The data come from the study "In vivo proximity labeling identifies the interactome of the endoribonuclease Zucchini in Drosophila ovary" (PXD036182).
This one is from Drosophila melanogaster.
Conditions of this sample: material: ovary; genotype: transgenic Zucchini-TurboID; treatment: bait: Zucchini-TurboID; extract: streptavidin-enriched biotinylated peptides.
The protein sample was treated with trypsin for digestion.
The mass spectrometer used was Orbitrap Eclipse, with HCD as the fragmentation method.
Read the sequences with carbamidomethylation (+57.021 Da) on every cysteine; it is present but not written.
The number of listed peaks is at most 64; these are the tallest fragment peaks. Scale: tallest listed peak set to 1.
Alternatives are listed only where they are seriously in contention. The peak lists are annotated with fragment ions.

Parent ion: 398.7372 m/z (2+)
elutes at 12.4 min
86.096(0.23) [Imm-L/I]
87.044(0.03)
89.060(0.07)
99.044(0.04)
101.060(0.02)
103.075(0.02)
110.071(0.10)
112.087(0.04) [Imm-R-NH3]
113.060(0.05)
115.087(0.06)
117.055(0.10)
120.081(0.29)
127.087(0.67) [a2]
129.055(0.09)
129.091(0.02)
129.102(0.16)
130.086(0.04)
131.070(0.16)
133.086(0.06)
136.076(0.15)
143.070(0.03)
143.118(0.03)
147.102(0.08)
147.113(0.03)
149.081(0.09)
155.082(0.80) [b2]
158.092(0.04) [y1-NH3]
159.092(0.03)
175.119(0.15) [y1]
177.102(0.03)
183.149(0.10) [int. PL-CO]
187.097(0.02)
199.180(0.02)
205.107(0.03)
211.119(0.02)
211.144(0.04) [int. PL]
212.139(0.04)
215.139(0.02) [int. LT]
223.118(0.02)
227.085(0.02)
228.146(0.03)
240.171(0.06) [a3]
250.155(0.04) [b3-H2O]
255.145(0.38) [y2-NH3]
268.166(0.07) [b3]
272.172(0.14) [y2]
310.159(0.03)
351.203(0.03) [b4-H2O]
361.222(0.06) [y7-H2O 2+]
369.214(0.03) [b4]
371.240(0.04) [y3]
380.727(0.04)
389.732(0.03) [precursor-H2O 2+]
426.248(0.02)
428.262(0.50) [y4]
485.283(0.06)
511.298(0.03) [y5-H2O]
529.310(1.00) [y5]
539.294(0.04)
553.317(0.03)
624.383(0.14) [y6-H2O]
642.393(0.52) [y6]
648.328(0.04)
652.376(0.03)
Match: GPLTGVPR
ID confidence: 0.99
Other possibilities: none in contention
Precursor error: -0.6 ppm
Share of listed intensity explained: 69%
Bonds covered: 6 of 7
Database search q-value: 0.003
Precursor neutral mass: 795.460 Da
Peptide ends: one end was not made by the enzyme
Stretches of unproven order: G1-P2